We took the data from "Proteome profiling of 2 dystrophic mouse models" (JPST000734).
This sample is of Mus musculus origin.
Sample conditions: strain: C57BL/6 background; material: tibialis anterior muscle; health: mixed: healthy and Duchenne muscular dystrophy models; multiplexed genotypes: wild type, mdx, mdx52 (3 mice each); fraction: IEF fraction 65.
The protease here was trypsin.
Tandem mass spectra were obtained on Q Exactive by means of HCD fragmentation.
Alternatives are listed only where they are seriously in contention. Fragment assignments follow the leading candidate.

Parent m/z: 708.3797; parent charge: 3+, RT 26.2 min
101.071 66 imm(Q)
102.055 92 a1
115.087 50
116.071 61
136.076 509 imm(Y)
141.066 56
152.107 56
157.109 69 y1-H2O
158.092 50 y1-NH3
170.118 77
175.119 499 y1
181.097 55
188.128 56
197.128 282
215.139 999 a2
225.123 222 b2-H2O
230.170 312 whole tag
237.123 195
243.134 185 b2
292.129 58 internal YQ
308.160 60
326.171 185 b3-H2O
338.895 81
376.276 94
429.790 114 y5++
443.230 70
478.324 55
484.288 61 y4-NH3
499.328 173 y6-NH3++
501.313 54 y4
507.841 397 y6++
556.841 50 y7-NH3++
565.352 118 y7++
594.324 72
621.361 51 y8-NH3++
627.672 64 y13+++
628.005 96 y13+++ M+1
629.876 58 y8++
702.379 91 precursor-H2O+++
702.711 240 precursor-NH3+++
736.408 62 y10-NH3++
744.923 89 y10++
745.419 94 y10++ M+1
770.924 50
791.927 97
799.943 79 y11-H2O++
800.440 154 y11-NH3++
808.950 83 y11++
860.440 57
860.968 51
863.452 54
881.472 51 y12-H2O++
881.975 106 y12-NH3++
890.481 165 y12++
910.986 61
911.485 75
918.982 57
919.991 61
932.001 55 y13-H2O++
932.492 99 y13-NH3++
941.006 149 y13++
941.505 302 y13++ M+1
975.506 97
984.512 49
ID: ELTYQTEEDRK(+229.16)NVLR
Posterior probability: 99%
Mods: a TMT 6/10/11-plex tag on K11; Error: -2.3 ppm; Share of listed intensity explained: 76%; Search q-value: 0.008; Order not fixed by the main ion series: E1-L2, T6-E7, N12-L14